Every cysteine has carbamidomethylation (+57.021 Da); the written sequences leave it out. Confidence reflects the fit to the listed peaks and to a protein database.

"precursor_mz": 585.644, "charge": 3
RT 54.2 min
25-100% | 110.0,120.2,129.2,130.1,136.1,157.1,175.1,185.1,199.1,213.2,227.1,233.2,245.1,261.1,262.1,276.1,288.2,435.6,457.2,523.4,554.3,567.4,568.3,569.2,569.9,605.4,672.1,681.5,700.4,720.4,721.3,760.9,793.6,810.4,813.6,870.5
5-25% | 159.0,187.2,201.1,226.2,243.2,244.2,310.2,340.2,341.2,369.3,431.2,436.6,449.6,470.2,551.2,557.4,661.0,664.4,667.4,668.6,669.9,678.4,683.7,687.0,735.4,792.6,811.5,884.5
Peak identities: 175.1 y1; 431.2 y4; 568.3 y5; 681.5 y6; 810.4 y7; 569.9 y11^2+; 605.4 y12^2+; 669.9 y13^2+; 261.1 b2; 157.1 y1-H2O; 243.2 b2-H2O; 233.2 a2; 110.0 immonium H; 120.2 immonium F; 569.2 y5 iso1
Call: FIGVEAGGTLELHGAQR [very high]
Formula: C77H123N23O24
Theoretical neutral mass: 1753.9111 Da
Matched intensity: 26%
Bonds covered: 9 of 16
Source protein: Cell surface hyaluronidase (Cemip2, Q5FWI3)
Organism: Mus musculus
Observed mass: 1753.910 Da
Order taken from the database: F1-I2, G3-V4, G7-L10, G14-Q16

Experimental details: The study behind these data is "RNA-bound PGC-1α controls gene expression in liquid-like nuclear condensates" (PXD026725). In terms of species, the sample is from Mus musculus. Digest: trypsin. Low-resolution MS/MS; allow 0.5 m/z on fragment masses.